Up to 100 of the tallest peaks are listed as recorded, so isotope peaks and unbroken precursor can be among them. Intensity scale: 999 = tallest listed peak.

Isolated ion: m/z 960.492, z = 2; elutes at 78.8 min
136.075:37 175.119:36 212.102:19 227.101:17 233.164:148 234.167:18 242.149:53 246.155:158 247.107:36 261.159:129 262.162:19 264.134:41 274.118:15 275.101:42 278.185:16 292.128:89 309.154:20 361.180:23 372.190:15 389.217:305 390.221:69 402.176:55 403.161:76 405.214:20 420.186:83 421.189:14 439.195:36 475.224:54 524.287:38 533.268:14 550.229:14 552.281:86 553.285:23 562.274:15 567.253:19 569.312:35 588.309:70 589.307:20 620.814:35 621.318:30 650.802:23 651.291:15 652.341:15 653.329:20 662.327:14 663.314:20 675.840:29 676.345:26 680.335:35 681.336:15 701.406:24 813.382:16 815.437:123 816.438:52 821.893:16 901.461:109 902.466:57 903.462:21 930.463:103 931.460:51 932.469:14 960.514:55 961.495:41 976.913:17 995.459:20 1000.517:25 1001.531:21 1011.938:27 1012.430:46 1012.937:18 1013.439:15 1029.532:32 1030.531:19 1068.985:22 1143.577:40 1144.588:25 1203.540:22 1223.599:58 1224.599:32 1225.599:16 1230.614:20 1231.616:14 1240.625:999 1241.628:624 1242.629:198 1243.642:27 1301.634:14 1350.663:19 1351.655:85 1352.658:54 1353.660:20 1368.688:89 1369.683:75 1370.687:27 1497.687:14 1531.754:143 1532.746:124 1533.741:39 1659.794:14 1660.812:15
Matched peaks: y1 +R = 175.119, y2 +A = 246.155, y3 +D = 361.180, y4 +N = 475.224, y5 +L = 588.309, y7 +NI = 815.437, y8 +D = 930.463, y9 +V = 1029.532, y10 +N = 1143.577, y11 +P = 1240.625, y11^2 = 620.814, y12 +Q = 1368.688, y13 +Y = 1531.754, y14 +Q = 1659.794, b2 +FL = 261.159, b3 +Q = 389.217, b4 +Y = 552.281, b5 +Q = 680.335, y11-NH3 = 1223.599, y12-H2O = 1350.663, y12-NH3 = 1351.655, y12-H2O^2 = 675.840, y14-NH3^2 = 821.893, b3-NH3 = 372.190, b5-H2O = 662.327, b5-NH3 = 663.314, a2 = 233.164, a4 = 524.287, a5 = 652.341, internal PN = 212.102, internal LQ = 242.149, internal QY-CO = 264.134, internal QY = 292.128, internal LQY = 405.214, internal QYQ = 420.186, internal LQYQ = 533.268, imm. Y = 136.075, a2 13C = 234.167, b2 13C = 262.162, b3 13C = 390.221, internal QYQ 13C = 421.189, b4 13C = 553.285, y5 13C = 589.307, y11^2 13C = 621.318, y12-H2O^2 13C = 676.345, b5 13C = 681.336, y7 13C = 816.438, y8 13C = 931.460, y8 13C2 = 932.469, y9 13C = 1030.531, y10 13C = 1144.588, y11-NH3 13C = 1224.599, y11-NH3 13C2 = 1225.599, y11 13C = 1241.628, y11 13C2 = 1242.629, y11 13C3 = 1243.642, y12-NH3 13C = 1352.658, y12-NH3 13C2 = 1353.660, y12 13C = 1369.683, y12 13C2 = 1370.687, y13 13C = 1532.746, y13 13C2 = 1533.741
Assignment: FLQYQPNVDNILNDAR
Reliability: 0.90
Modified residues: none; Elemental formula: C85H130N24O27; Calculated monoisotopic mass: 1918.9537 Da; Bond coverage: 13 of 15; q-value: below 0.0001; Species: Nasonia vitripennis; Observed mass: 1918.969 Da; Order taken from the database: F1-L2, N10-I11

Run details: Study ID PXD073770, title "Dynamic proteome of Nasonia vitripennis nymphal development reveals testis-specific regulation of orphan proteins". The sample originates from Nasonia vitripennis. The proteins were cleaved with trypsin. Instrument of acquisition: Q Exactive HF.